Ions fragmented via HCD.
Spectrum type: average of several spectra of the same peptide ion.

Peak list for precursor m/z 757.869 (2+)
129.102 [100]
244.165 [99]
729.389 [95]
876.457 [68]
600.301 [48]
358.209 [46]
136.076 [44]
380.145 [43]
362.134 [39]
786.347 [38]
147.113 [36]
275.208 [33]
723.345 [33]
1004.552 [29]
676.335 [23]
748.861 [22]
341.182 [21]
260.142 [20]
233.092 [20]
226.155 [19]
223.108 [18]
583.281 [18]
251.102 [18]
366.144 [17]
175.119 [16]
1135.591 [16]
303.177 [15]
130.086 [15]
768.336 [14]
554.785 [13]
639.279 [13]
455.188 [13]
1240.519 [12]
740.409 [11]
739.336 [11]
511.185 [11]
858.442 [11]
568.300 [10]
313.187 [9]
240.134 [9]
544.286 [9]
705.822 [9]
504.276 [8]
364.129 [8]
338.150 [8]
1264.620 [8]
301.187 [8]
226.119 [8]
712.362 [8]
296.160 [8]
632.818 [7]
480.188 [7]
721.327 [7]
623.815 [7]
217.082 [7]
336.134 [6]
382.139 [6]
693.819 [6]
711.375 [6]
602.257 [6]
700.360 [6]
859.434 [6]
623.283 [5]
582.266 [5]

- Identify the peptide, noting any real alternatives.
  - YSEMKFPQNDKK (99%)

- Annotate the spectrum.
  129.102	y1-H2O
130.086	y1-NH3
136.076	Imm-Y
147.113	y1
217.082	SE internal
223.108	a2
226.119	PQ internal
233.092	b2-H2O
251.102	b2
260.142	MK internal
275.208	y2
362.134	b3-H2O
380.145	b3
455.188	PQND internal
504.276	y4
511.185	b4
568.300	y9²⁺
583.281	PQNDK internal
623.815	y10-H2O²⁺
632.818	y10²⁺
639.279	b5
676.335	y11²⁺
711.375	y6-H2O
712.362	y6-NH3
729.389	y6
748.861	p-H2O²⁺
768.336	b6-H2O
786.347	b6
858.442	y7-H2O
859.434	y7-NH3
876.457	y7
1004.552	y8
1135.591	y9
1240.519	b10

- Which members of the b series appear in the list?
  b2, b3, b4, b5, b6 and b10.